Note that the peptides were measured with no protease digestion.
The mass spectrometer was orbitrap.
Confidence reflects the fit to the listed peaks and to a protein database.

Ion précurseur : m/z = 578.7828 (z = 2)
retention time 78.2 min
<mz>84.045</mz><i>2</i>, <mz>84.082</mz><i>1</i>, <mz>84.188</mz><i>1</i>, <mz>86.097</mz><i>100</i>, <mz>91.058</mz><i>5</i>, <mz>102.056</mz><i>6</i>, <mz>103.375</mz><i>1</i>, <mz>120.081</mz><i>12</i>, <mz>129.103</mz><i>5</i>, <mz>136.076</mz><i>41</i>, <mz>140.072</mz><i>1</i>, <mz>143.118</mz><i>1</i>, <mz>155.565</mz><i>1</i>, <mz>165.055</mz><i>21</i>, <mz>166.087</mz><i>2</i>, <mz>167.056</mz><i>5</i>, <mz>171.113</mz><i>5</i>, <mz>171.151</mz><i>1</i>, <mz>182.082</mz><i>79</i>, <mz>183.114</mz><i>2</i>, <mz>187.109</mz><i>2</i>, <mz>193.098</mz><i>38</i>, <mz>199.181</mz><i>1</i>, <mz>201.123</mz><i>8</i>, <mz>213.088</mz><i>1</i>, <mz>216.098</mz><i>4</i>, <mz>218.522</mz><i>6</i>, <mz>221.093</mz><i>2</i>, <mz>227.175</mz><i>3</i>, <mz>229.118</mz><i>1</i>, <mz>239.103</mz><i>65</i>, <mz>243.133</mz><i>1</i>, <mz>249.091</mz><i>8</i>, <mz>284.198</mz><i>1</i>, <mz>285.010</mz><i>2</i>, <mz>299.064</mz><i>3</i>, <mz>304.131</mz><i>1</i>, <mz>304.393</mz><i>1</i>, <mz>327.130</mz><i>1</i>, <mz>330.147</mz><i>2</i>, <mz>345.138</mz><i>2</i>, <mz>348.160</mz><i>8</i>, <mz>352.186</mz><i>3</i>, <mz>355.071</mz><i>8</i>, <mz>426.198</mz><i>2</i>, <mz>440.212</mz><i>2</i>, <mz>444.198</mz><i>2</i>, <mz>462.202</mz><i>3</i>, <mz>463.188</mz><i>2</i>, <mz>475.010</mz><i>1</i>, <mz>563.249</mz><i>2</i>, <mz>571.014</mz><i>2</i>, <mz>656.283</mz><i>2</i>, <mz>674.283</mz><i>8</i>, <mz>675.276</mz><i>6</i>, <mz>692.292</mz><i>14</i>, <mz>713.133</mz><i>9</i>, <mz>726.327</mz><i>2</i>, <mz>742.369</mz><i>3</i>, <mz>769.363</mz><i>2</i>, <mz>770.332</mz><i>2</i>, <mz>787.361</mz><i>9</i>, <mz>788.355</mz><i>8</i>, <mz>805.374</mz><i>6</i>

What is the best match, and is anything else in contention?
M[Oxidation]TVNTELLGY (prob. 0.99)

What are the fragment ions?
84.05 imm E-H2O
86.10 imm L/I
102.06 imm E
136.08 imm Y
143.12 int. LG-CO
171.11 int. LG
182.08 y1+
183.11 int. TV-H2O
199.18 int. LL-CO
201.12 int. TV
216.10 int. NT
221.09 a2+
227.18 int. LL
239.10 y2+
243.13 int. EL
249.09 b2+
284.20 int. LLG
327.13 int. NTE-H2O
330.15 b3-H2O+
345.14 int. NTE
348.16 b3+
352.19 y3+
462.20 b4+
563.25 b5+
674.28 b6-H2O+
692.29 b6+
787.36 b7-H2O+
788.36 b7-NH3+
805.37 b7+

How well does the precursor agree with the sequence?
Theoretical m/z 578.7814; mass error +2.5 ppm.

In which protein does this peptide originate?
Ataxin-10 (ATXN10, Q9UBB4), residues 313 to 322.

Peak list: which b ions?
b2, b3, b4, b5, b6 and b7.